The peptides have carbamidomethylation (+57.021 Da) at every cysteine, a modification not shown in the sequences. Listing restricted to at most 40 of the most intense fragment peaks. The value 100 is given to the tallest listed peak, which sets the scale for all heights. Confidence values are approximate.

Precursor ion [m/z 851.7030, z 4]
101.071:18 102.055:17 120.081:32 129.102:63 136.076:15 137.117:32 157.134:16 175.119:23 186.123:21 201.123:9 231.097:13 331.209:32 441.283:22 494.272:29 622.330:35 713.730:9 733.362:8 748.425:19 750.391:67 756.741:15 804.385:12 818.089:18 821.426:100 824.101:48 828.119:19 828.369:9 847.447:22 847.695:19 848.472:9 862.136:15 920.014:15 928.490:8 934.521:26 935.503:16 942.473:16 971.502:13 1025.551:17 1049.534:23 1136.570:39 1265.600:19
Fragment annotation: y1 +R (175.119), y3 +GV (331.209), y4 +Y (494.272), y5 +Q (622.330), y6 +Q (750.391), y7 +A (821.426), y8 +L (934.521), y9 +D (1049.534), y10 +S (1136.570), y11 +E (1265.600), b5 (441.283), b15^2+ (748.425), b21^3+ (713.730), b22^3+ +E (756.741), b24^3+ +SD (824.101), y6-NH3 (733.362), p-NH3^4+ (847.447), int(GK) (186.123), int(TE) (231.097), Imm-Q (101.071), Imm-E (102.055), Imm-Y (136.076), p-NH3^4+ 13C (847.695)
Top candidate: AAGKLKAEGSEIRLAKVDATEESDLAQQYGVR
Certainty: 0.90
Modifications: none | Formula: C145H243N43O51 | Precursor mass error: +2.5 ppm | Cleavages seen: 12 of 31 | Observed mass: 3402.783 Da | Residues the ladder does not order: A1-L5, K6-A15, K16-E21, G30-V31

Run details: Sample organism: Homo sapiens. Cleavage enzyme: trypsin. Method used for fragmentation: HCD.